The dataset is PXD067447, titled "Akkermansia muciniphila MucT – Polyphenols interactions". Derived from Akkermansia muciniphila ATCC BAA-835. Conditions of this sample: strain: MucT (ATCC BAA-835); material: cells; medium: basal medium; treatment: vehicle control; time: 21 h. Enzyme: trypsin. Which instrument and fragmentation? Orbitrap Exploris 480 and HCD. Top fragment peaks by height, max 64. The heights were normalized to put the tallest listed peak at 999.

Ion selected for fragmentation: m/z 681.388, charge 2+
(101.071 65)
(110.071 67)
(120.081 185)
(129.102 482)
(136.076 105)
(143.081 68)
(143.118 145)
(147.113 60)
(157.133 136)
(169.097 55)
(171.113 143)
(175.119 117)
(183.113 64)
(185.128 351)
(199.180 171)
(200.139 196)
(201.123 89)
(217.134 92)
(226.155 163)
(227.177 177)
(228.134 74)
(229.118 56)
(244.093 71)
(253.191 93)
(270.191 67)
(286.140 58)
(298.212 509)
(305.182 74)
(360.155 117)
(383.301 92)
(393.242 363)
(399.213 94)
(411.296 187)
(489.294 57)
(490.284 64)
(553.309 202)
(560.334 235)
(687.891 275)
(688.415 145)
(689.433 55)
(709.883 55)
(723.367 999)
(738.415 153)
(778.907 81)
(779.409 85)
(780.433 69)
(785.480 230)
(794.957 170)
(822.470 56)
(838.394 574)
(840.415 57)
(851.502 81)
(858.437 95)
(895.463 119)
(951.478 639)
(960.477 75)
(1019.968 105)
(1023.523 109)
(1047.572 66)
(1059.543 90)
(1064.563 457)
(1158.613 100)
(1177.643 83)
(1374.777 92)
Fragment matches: y1 +K at 147.113; y7 at 723.367; y8 +D at 838.394; y9 +L at 951.478; y10 +L at 1064.563; y11 +I at 1177.643; b2 +LA at 185.128; b3 +I at 298.212; b4 +L at 411.296; y1-H2O at 129.102; a2 at 157.133; a4 at 383.301; imm F at 120.081
Peptide: LAILLDPSSSAFK (near certain)
PTMs: none | Explained intensity: 45% | Bond coverage: 6 of 12 | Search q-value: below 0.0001 | Protein match: Outer membrane autotransporter barrel domain protein (Amuc_1283, B2URM3) | Species: Akkermansia muciniphila
Probable second peptide in the scan: RIPADQVDQLLTPIFDREAIKSAK/4 at m/z 681.88, with b2 at 270.191; y3 at 305.182; b5 at 553.309; b7 at 780.433; b8 at 895.463; b9 at 1023.523; y12 at 1374.777